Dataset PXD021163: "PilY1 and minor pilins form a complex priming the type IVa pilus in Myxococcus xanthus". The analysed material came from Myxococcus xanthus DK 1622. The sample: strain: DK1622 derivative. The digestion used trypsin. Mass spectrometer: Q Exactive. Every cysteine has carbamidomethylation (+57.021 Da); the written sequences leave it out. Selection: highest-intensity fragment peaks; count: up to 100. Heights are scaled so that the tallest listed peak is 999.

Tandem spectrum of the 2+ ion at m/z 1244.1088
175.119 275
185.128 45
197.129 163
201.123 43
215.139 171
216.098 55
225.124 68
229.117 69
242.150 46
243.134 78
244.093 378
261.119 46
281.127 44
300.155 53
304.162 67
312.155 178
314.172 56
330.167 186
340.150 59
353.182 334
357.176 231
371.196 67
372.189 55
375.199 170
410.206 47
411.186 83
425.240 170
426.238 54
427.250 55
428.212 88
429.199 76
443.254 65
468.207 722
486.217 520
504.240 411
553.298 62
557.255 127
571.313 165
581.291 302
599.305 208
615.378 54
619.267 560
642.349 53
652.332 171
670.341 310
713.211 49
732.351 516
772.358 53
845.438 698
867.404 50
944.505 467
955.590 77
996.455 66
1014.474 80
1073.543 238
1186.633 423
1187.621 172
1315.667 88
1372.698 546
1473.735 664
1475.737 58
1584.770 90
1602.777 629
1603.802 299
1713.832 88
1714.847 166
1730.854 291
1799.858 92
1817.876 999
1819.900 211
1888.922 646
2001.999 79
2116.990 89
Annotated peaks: y1 +R (175.119), y2 +E (304.162), y3 +A (375.199), y4 +E (504.240), y5 +D (619.267), y6 +L (732.351), y7 +L (845.438), y8 +V (944.505), y9 +E (1073.543), y10 +L (1186.633), y11 +E (1315.667), y12 +G (1372.698), y13 +T (1473.735), y14 +E (1602.777), y15 +Q (1730.854), y16 +S (1817.876), y17 +A (1888.922), y18 +L (2001.999), b2 +EI (243.134), b3 +Q (371.196), b4 +D (486.217), b5 +L (599.305), b6 +A (670.341), b9 +SQE (1014.474), y14-H2O (1584.770), y15-NH3 (1713.832), y16-H2O (1799.858), b2-H2O (225.124), b3-H2O (353.182), b4-H2O (468.207), b5-H2O (581.291), b6-H2O (652.332), b9-H2O (996.455), a2 (215.139), a5 (571.313), a6 (642.349), LA internal (185.128), DL-CO internal (201.123), SQ internal (216.098), DL internal (229.117), IQ internal (242.150), QD internal (244.093), DLA internal (300.155), IQD internal (357.176), QDLA internal (428.212), GELE internal (429.199), y15-NH3 13C (1714.847)
Matches:
1) EIQDLASQETGELEVLLDEAER (99%)
Modified residues: none
Formula: C104H171N27O43
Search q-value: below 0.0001
Precursor neutral mass: 2486.203 Da